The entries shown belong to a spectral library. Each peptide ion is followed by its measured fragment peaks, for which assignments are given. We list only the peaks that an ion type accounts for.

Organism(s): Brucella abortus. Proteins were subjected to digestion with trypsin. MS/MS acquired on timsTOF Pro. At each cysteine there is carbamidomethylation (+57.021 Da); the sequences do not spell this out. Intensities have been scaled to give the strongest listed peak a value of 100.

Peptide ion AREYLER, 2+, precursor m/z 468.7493
340.163 1 b(3)-NH3+
357.190 2 b(3)+
417.244 1 y(3)+
460.235 3 precursor-NH3++
492.256 3 a(4)+
520.252 5 b(4)+
580.308 6 y(4)+
605.337 4 a(5)+
633.337 7 b(5)+
692.318 2 y(5)-NH3+
709.351 10 y(5)+
734.383 4 a(6)+
762.378 6 b(6)+
848.430 3 y(6)-NH3+
936.492 100 precursor+
Confidence: very strong, 99%